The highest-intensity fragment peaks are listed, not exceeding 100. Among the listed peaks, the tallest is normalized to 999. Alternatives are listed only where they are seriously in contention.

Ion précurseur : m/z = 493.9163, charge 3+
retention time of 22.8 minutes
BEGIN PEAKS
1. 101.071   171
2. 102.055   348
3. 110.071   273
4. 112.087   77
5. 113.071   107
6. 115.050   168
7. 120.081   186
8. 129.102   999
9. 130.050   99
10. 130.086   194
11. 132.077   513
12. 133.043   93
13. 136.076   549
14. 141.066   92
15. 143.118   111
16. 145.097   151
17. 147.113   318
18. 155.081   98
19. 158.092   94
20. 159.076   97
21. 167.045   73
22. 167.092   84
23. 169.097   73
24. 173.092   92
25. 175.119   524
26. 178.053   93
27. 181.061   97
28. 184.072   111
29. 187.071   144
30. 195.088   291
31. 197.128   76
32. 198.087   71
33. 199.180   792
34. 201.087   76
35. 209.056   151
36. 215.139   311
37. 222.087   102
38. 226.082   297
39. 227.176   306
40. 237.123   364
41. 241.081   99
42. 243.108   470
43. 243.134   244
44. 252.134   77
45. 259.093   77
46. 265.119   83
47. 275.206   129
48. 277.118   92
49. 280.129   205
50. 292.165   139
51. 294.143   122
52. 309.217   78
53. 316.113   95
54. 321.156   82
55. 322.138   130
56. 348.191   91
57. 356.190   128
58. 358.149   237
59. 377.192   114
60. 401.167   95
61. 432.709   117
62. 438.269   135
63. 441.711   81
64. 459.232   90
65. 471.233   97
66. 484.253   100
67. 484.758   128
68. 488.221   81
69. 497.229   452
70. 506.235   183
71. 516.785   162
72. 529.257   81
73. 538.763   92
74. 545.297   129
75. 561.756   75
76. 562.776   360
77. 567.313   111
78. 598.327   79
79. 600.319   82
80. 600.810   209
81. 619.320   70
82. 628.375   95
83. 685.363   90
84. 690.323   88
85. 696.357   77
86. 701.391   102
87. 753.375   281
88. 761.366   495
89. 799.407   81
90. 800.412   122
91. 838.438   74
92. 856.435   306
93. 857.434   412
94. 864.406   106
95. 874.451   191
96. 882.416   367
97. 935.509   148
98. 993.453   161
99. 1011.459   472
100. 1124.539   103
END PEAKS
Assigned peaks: 147.113 = y1 +K, 275.206 = y2 +K, 438.269 = y3 +Y, 567.313 = y4 +E, 696.357 = y5 +E, 753.375 = y6 +G, 377.192 = y6 2+, 882.416 = y7 +E, 441.711 = y7 2+, 1011.459 = y8 +E, 506.235 = y8 2+, 1124.539 = y9 +I, 562.776 = y9 2+, 619.320 = y10 2+ +I, 243.108 = b2 +NQ, 356.190 = b3 +I, 598.327 = b5 +IE, 129.102 = y1-H2O, 130.086 = y1-NH3, 864.406 = y7-H2O, 432.709 = y7-H2O 2+, 993.453 = y8-H2O, 497.229 = y8-H2O 2+, 226.082 = b2-NH3, 316.113 = int EEG, 101.071 = imm(Q), 102.055 = imm(E), 136.076 = imm(Y)
Candidate peptides:
* NQIIEEGEEYKK (0.99)
Elemental formula: C64H102N16O24
Precursor mass error: +1.2 ppm
Matched intensity: 38%
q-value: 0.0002
Order not shown by the fragments: N1-Q2

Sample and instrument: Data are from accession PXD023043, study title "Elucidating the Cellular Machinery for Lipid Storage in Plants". The sample derives from Nicotiana benthamiana. Recorded for this sample: material: leaf GFP affinity capture eluate; extract: GFP-Trap pull-down, in-gel trypsin digest. Digestion of the proteins employed trypsin. Instrument | Q Exactive.